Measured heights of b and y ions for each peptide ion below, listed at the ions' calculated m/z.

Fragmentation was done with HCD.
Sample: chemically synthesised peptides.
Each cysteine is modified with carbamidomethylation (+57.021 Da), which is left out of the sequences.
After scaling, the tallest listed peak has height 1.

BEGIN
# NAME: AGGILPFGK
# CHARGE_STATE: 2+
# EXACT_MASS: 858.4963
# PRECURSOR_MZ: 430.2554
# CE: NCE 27
m/z (Th)      norm. int.    assignment
=========================================
129.066       0.29          b2
147.113       0.29          y1
186.087       0.14          b3
204.134       0.16          y2
281.173       0.04          y5++
299.171       0.31          b4
351.203       0.14          y3
366.226       0.03          y7++
394.737       0.03          y8++
448.255       1.00          y4
509.308       0.04          b6
561.340       0.91          y5
674.424       0.10          y6
731.445       0.43          y7
788.466       0.44          y8
END

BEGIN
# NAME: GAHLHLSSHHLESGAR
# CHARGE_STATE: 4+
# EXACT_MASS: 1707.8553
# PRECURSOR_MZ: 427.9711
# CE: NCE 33
m/z (Th)      norm. int.    assignment
=========================================
129.066       0.13          b2
175.119       0.29          y1
246.156       0.04          y2
258.638       0.21          b5++
266.125       0.34          b3
303.178       0.13          y3
315.180       0.10          b6++
358.696       0.06          b7++
359.849       0.12          b10+++
379.209       0.22          b4
385.201       0.53          y7++
390.210       0.73          y4
398.539       0.09          y11+++
440.558       0.06          b12+++
444.225       0.15          y12+++
453.731       0.29          y8++
470.741       0.22          b9++
481.920       0.11          y13+++
497.247       0.20          y9++
516.268       0.42          b5
519.252       1.00          y5
527.606       0.31          y14+++
539.271       0.13          b10++
540.763       0.70          y10++
551.285       0.04          y15+++
597.305       0.31          y11++
629.352       0.09          b6
632.336       0.72          y6
665.834       0.21          y12++
716.384       0.04          b7
722.376       0.04          y13++
769.395       0.36          y7
803.416       0.06          b8
940.475       0.11          b9
END

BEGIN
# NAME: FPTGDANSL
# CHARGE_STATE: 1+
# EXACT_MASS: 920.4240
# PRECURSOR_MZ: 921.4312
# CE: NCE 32
m/z (Th)      norm. int.    assignment
=========================================
219.134       0.10          y2
245.128       0.58          b2
333.177       0.10          y3
346.176       0.45          b3
403.198       0.21          b4
404.214       0.04          y4
518.225       0.97          b5
576.262       0.11          y6
589.262       0.66          b6
677.310       0.09          y7
703.305       0.62          b7
774.363       1.00          y8
790.337       0.34          b8
END

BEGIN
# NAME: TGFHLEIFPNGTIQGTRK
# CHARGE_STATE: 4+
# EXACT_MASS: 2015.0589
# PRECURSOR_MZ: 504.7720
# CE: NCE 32
m/z (Th)      norm. int.    assignment
=========================================
147.113       0.19          y1
159.076       0.07          b2
295.174       0.04          y5++
303.214       0.09          y2
343.169       0.03          b6++
351.716       0.03          y6++
357.868       0.25          y10+++
406.891       0.02          y11+++
430.751       0.10          y8++
443.204       0.07          b4
461.283       0.24          y4
487.773       0.22          y9++
536.299       1.00          y10++
556.288       0.11          b5
589.342       0.23          y5
609.833       0.14          y11++
639.011       0.04          y17+++
685.330       0.43          b6
702.426       0.14          y6
798.414       0.45          b7
803.473       0.04          y7
860.495       0.14          y8
945.483       0.11          b8
974.538       0.11          y9
END

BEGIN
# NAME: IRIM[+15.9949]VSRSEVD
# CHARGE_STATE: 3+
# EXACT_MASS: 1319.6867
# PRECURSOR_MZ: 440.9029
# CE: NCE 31
m/z (Th)      norm. int.    assignment
=========================================
134.045       0.28          y1
233.113       0.02          y2
265.660       0.01          b4++
270.192       0.03          b2
383.277       0.03          b3
396.198       0.01          y7++
436.760       0.03          b7++
480.276       0.03          b8++
530.312       0.05          b4
544.798       1.00          b9++
594.332       0.08          b10++
604.309       0.03          y10++
605.289       0.02          y5
629.380       0.01          b5
692.321       0.04          y6
791.389       0.03          y7
END

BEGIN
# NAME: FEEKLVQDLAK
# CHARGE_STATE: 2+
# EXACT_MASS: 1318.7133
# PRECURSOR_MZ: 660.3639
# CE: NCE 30
m/z (Th)      norm. int.    assignment
=========================================
147.113       0.92          y1
218.150       0.54          y2
277.118       0.87          b2
331.234       0.27          y3
406.161       0.34          b3
446.261       0.18          y4
457.787       0.14          y8++
495.251       0.23          b8++
522.308       0.65          y9++
534.256       0.19          b4
574.320       0.51          y5
586.830       0.17          y10++
647.340       0.36          b5
673.388       0.85          y6
746.408       0.20          b6
786.472       1.00          y7
914.567       0.47          y8
989.494       0.28          b8
1043.609      0.49          y9
1173.615      0.27          b10
END